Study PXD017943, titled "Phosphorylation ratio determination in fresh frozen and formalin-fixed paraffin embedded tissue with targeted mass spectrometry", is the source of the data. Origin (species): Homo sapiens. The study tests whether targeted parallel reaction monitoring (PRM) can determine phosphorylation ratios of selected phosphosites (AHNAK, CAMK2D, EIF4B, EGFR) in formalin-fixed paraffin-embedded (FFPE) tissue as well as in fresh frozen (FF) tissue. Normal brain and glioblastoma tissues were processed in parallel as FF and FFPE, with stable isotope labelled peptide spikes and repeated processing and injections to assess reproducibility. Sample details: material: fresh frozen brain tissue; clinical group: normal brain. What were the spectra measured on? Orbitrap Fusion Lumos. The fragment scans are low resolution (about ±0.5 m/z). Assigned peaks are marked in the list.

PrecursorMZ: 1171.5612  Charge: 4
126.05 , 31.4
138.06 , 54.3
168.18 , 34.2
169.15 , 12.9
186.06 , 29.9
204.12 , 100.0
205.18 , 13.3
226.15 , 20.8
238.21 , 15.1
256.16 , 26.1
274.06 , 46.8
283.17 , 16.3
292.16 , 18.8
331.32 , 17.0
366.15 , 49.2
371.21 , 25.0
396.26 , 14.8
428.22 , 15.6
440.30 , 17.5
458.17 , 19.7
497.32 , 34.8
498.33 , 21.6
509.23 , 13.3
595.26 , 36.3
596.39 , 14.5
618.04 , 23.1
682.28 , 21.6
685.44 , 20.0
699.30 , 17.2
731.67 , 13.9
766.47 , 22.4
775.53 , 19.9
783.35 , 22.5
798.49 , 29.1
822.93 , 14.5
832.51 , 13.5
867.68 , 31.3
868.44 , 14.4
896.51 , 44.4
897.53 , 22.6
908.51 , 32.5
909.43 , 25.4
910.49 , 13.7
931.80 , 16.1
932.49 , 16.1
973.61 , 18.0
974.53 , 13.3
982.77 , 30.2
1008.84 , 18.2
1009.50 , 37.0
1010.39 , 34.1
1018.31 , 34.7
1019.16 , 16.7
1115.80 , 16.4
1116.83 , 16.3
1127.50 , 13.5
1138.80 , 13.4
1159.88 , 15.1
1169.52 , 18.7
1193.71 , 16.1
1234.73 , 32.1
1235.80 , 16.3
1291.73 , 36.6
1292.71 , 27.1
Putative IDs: no confident match